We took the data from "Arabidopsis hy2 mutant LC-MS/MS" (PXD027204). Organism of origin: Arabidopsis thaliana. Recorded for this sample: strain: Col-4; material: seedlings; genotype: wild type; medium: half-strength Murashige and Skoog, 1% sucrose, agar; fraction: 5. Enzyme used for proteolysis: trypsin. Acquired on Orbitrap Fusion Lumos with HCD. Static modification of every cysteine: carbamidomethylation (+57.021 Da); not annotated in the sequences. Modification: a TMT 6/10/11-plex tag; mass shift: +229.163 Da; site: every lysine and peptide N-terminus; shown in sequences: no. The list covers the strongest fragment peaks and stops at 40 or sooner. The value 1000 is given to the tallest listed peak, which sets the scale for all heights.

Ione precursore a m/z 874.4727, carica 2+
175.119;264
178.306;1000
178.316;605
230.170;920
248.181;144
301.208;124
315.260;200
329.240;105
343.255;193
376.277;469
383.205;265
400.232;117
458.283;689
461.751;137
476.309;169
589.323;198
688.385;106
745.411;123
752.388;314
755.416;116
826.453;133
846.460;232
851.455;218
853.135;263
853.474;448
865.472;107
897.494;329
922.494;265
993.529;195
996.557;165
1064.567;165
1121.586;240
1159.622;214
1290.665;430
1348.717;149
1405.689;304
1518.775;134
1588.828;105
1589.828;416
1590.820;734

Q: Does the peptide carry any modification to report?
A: No, none.

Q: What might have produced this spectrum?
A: LDMYVAAAGINPQR
Chance of being right: 99%
Could also be: nothing close

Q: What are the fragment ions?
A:
* 175.119 = y1
* 400.232 = y3
* 755.416 = y7
* 826.453 = y8
* 897.494 = y9
* 996.557 = y10
* 1159.622 = y11
* 1290.665 = y12
* 1405.689 = y13
* 343.255 = b1
* 458.283 = b2
* 589.323 = b3
* 752.388 = b4
* 851.455 = b5
* 922.494 = b6
* 993.529 = b7
* 1064.567 = b8
* 1121.586 = b9
* 1348.717 = b11
* 383.205 = y3-17
* 315.260 = a1
* 865.472 = precursor-18^2
* 230.170 = whole tag

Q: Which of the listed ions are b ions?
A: b1, b2, b3, b4, b5, b6, b7, b8, b9 and b11.